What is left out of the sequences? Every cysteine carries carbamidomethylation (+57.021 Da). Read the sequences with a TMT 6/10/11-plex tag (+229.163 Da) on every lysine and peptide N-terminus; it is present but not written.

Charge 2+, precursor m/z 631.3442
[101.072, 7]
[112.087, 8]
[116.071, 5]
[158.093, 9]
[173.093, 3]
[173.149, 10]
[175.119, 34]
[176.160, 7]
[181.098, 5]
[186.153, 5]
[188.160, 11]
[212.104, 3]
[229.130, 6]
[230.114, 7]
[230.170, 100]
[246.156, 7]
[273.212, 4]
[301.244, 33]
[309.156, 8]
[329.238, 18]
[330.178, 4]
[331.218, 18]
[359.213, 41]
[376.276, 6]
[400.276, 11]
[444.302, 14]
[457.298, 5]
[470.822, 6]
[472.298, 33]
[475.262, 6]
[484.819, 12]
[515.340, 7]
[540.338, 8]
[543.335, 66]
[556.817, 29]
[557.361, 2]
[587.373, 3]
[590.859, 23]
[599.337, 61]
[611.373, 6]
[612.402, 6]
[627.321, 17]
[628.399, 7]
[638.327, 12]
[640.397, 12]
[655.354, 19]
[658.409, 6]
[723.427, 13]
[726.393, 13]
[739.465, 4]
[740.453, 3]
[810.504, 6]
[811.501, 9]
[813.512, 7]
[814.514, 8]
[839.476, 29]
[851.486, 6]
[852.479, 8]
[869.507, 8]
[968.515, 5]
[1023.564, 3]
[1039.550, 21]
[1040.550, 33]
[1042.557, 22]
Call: ELAPM(+15.99)QTAR, almost certain, 99%
Mods: oxidation on M5 | Chemical formula: C50[13C]4H93N14[15N]O17S | Backbone bonds with an ion: 6 of 8 | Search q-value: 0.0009 | Protein: Kelch-like protein 40 (Klhl40, Q9D783) | Species: Mus musculus | Neutral mass: 1260.674 Da | Stretches of unproven order: P4-M5, Q6-T7
What each peak is: 101.072 (Q immonium), 112.087 (R-NH3 immonium), 158.093 (y1-NH3), 175.119 (y1), 229.130 (y2-NH3), 230.170 (whole tag), 246.156 (y2), 330.178 (y3-NH3), 331.218 (a1), 359.213 (b1), 444.302 (a2), 472.298 (b2), 475.262 (y4), 515.340 (a3), 543.335 (b3), 655.354 (y6-CH4SO), 723.427 (b5-CH4SO), 726.393 (y7-CH4SO), 839.476 (y8-CH4SO), 851.486 (b6-CH4SO), 1023.564 (b8-CH4SO)

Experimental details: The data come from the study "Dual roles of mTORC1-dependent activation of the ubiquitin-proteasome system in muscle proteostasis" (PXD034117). Species sampled: Mus musculus. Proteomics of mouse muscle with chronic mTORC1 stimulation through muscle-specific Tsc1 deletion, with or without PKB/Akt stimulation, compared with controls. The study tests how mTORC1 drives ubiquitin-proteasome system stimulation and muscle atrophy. Recorded for this sample: material: skeletal muscle. Proteolysis was carried out with trypsin. Spectra were acquired on Q Exactive HF.